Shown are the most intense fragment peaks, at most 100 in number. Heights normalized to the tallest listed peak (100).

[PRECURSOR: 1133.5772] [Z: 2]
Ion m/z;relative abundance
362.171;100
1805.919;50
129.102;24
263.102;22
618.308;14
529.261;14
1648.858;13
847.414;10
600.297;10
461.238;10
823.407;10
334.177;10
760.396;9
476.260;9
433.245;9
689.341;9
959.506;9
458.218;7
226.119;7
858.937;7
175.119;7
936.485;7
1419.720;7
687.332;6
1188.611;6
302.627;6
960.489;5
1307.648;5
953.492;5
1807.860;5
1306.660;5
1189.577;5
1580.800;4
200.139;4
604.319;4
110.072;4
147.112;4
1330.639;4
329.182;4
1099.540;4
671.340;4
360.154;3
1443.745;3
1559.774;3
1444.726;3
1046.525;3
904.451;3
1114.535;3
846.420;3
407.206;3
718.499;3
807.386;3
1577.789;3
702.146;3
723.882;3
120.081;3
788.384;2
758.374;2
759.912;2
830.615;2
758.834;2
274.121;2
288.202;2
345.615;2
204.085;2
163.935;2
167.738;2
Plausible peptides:
1. FDVVPQHIQNQLSAAKEEAAA: 0.99
Mass error: +0.4 ppm
Share of listed intensity explained: 70%
Backbone bonds with an ion: 12 of 20
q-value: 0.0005
Source protein: Elongation factor G, chloroplastic (LOC100820968, A0A0Q3E7E5)
Neutral mass: 2265.140 Da
Peak identities: 618.308: y_6+ | 689.341: y_7+ | 760.396: y_8+ | 847.414: y_9+ | 960.489: y_10+ | 1330.639: y_13+ | 1443.745: y_14+ | 1580.800: y_15+ | 1805.919: y_17+ | 263.102: b_2+ | 362.171: b_3+ | 461.238: b_4+ | 823.407: b_7+ | 936.485: b_8+ | 1306.660: b_11+ | 1419.720: b_12+ | 1577.789: b_14+ | 1648.858: b_15+ | 953.492: b_17++ | 600.297: y_6-H2O+ | 671.340: y_7-H2O+ | 846.420: y_16-NH3++ | 1046.525: b_9-H2O+ | 1559.774: b_14-H2O+ | 334.177: a_3+ | 433.245: a_4+ | 200.139: internal AK | 226.119: internal PQ | 329.182: internal QLS | 476.260: internal PQHI | 604.319: internal PQHIQ | 110.072: Imm-H | 120.081: Imm-F

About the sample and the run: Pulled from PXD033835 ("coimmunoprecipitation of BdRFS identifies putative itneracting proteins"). The sample was obtained from Brachypodium distachyon. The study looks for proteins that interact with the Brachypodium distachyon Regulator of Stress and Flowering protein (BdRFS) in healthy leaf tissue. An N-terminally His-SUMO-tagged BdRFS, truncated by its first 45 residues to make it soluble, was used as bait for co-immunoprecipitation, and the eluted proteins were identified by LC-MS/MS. Conditions of this sample: material: leaf; health: healthy; extract: co-immunoprecipitation eluate, in-gel trypsin digest. The protease here was trypsin. The instrument used was Q Exactive HF. The software merged each recognised isotope cluster into one peak at charge 1.